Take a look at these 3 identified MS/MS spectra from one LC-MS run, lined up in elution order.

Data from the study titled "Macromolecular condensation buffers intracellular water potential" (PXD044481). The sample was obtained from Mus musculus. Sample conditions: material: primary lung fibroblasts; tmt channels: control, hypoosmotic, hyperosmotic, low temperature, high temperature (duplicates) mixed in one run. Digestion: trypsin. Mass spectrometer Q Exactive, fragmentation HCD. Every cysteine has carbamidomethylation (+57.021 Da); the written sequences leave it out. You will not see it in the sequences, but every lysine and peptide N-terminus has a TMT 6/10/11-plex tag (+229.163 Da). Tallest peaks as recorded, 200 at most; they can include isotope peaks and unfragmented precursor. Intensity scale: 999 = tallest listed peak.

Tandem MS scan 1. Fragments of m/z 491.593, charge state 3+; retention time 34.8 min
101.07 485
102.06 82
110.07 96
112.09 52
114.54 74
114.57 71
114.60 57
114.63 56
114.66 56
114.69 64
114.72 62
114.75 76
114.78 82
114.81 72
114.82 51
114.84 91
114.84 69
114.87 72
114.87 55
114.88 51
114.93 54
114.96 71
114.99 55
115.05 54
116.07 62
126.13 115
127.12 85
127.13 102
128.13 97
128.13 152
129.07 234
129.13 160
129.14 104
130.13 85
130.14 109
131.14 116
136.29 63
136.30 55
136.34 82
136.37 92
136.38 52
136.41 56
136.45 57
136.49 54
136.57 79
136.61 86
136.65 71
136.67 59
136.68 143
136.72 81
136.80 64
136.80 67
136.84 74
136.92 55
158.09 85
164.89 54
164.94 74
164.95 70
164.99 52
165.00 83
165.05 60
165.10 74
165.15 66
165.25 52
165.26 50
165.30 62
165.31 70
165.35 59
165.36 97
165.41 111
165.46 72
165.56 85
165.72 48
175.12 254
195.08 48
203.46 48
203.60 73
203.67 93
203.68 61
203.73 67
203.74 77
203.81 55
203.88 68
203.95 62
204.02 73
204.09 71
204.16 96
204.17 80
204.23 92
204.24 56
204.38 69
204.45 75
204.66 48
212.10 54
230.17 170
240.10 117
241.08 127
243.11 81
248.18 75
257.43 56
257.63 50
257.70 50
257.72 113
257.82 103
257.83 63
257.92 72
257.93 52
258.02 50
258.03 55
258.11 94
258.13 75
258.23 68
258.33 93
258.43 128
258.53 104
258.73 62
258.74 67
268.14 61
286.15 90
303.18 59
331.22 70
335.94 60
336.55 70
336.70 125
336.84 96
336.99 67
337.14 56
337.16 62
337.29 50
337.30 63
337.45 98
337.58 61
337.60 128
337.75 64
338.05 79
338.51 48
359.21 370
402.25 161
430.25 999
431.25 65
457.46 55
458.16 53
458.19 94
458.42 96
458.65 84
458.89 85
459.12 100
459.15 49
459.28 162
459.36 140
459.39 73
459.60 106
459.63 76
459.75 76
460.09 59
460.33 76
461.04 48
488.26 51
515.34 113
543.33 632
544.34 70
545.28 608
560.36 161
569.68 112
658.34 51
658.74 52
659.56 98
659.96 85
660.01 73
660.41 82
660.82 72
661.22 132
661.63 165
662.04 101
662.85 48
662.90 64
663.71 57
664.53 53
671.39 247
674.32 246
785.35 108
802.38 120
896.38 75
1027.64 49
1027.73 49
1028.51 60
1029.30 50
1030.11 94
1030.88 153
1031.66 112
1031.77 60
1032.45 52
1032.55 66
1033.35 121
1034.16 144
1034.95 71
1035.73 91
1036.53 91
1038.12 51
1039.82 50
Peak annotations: 175.12 [y1] | 303.18 [y2] | 488.26 [y4] | 545.28 [y5] | 674.32 [y6] | 802.38 [y7] | 359.21 [b1] | 430.25 [b2] | 543.33 [b3] | 671.39 [b4] | 158.09 [y1-NH3] | 286.15 [y2-NH3] | 785.35 [y7-NH3] | 331.22 [a1] | 402.25 [a2] | 515.34 [a3] | 243.11 [internal-GGQ] | 101.07 [immonium Q] | 102.06 [immonium E] | 112.09 [immonium R-NH3] | 230.17 [tag ion] | 126.13 [tag reporter] | 127.12 [tag reporter] | 127.13 [tag reporter] | 128.13 [tag reporter] | 128.13 [tag reporter] | 129.13 [tag reporter] | 129.14 [tag reporter] | 130.13 [tag reporter] | 130.14 [tag reporter] | 131.14 [tag reporter] | 431.25 [b2 M+1] | 544.34 [b3 M+1]
Potential peptides: {"EALQQEGGQQR": "99%"}
Mods: only the fixed ones; Matched intensity: 33%; Bonds covered: 9 of 10; Precursor neutral mass: 1471.757 Da

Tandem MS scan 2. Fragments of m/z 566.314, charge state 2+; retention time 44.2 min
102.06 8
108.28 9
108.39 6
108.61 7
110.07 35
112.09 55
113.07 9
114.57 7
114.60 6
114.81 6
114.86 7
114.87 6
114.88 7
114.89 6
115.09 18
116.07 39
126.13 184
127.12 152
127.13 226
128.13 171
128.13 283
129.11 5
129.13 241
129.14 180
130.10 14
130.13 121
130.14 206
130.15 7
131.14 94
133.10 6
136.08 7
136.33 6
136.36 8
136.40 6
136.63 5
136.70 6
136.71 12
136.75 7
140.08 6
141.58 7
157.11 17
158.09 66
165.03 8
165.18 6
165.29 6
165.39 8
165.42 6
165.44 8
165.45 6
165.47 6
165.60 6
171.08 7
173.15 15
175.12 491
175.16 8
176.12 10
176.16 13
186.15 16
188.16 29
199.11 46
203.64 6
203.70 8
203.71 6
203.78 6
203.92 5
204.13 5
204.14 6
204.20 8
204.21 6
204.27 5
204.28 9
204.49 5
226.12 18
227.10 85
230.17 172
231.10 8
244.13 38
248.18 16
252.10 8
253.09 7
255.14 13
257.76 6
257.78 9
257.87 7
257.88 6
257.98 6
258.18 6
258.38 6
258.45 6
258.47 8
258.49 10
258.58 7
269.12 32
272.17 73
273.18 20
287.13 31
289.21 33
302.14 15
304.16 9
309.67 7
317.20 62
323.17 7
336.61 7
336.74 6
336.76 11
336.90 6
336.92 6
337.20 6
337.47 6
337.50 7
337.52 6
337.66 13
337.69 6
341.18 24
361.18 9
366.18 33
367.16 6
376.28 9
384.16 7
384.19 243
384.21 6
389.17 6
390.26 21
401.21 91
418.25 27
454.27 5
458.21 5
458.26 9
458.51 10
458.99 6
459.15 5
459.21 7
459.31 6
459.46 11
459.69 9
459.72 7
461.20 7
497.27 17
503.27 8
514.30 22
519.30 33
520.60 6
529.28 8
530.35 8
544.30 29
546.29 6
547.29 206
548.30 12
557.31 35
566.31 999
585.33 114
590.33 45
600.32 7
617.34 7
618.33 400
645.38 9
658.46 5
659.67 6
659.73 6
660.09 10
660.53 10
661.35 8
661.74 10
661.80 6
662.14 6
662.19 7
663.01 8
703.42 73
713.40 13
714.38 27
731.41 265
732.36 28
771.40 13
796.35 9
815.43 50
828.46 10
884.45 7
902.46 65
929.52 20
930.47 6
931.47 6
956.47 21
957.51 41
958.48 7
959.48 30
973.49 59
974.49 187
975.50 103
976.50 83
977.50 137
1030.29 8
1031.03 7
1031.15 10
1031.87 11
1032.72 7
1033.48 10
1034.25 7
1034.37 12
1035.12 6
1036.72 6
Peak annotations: 175.12 [y1] | 304.16 [y2] | 401.21 [y3] | 514.30 [y4] | 585.33 [y5] | 714.38 [y6] | 815.43 [y7] | 317.20 [b1] | 418.25 [b2] | 547.29 [b3] | 618.33 [b4] | 731.41 [b5] | 828.46 [b6] | 957.51 [b7] | 157.11 [y1-H2O] | 158.09 [y1-NH3] | 287.13 [y2-NH3] | 384.19 [y3-NH3] | 497.27 [y4-NH3] | 529.28 [b3-H2O] | 600.32 [b4-H2O] | 713.40 [b5-H2O] | 289.21 [a1] | 390.26 [a2] | 519.30 [a3] | 590.33 [a4] | 703.42 [a5] | 929.52 [a7] | 557.31 [precursor-H2O++] | 566.31 [precursor++] | 199.11 [internal-PE-CO] | 227.10 [internal-PE] | 231.10 [internal-TE] | 302.14 [internal-TEA] | 102.06 [immonium E] | 112.09 [immonium R-NH3] | 129.11 [immonium R] | 230.17 [tag ion] | 126.13 [tag reporter] | 127.12 [tag reporter] | 127.13 [tag reporter] | 128.13 [tag reporter] | 128.13 [tag reporter] | 129.13 [tag reporter] | 129.14 [tag reporter] | 130.13 [tag reporter] | 130.14 [tag reporter] | 130.15 [tag reporter] | 131.14 [tag reporter] | 176.12 [y1 M+1]
Potential peptides: {"STEALPER": "99%"}
Mods: only the fixed ones; Matched intensity: 73%; Bonds covered: 7 of 7; Precursor neutral mass: 1130.613 Da

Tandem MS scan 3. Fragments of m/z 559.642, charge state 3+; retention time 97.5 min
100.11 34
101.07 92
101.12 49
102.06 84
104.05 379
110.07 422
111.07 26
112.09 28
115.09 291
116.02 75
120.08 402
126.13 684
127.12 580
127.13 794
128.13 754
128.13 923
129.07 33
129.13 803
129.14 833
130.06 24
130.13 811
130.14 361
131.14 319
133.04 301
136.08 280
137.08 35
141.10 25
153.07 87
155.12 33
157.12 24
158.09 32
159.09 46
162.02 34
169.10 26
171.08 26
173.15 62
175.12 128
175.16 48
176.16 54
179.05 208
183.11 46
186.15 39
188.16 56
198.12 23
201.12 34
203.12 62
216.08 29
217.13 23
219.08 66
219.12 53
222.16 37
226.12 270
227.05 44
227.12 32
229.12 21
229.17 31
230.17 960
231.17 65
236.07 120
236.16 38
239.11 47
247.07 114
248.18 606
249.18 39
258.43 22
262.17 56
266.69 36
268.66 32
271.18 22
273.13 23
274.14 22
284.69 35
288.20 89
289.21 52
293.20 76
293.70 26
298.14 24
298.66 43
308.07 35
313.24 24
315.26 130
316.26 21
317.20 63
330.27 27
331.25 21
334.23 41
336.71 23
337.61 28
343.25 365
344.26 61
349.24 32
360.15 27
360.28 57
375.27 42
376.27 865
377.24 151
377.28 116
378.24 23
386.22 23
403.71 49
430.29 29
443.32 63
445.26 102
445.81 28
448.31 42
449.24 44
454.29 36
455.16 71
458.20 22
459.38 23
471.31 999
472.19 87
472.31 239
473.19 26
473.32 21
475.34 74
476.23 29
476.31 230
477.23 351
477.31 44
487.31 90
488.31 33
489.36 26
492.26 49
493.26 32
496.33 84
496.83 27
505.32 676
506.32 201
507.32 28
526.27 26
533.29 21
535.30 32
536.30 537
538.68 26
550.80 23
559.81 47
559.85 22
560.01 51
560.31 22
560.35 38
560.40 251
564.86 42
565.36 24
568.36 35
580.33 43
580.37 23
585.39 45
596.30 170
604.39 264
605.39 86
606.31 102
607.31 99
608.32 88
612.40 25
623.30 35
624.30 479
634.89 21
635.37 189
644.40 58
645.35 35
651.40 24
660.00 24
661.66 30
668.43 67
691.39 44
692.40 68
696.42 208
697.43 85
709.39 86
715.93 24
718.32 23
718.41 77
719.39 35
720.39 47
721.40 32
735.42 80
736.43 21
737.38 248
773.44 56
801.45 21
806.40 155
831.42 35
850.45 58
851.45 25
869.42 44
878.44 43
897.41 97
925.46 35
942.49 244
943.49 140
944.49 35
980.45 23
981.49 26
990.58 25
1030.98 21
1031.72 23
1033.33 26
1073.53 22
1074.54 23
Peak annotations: 376.27 [y1] | 505.32 [y2] | 604.39 [y3] | 735.42 [y4] | 850.45 [y5] | 981.49 [y6] | 343.25 [b1] | 471.31 [b2] | 568.36 [b3] | 696.42 [b4] | 942.49 [b6] | 1073.53 [b7] | 487.31 [y2-H2O] | 454.29 [b2-NH3] | 925.46 [b6-NH3] | 315.26 [a1] | 443.32 [a2] | 668.43 [a4] | 472.19 [internal-PQMD] | 101.07 [immonium Q] | 102.06 [immonium E] | 104.05 [immonium M] | 230.17 [tag ion] | 126.13 [tag reporter] | 127.12 [tag reporter] | 127.13 [tag reporter] | 128.13 [tag reporter] | 128.13 [tag reporter] | 129.13 [tag reporter] | 129.14 [tag reporter] | 130.13 [tag reporter] | 130.14 [tag reporter] | 131.14 [tag reporter] | 231.17 [tag ion M+1] | 316.26 [a1 M+1] | 344.26 [b1 M+1] | 377.28 [y1 M+1] | 472.31 [b2 M+1] | 473.19 [internal-PQMD M+1] | 473.32 [b2 M+2] | 488.31 [y2-H2O M+1] | 506.32 [y2 M+1] | 507.32 [y2 M+2] | 605.39 [y3 M+1] | 697.43 [b4 M+1] | 736.43 [y4 M+1] | 851.45 [y5 M+1] | 943.49 [b6 M+1] | 944.49 [b6 M+2] | 1074.54 [b7 M+1]
Potential peptides: {"IQPQMDMVEK": "99%"}
Mods: only the fixed ones; Matched intensity: 56%; Bonds covered: 9 of 9; Precursor neutral mass: 1675.904 Da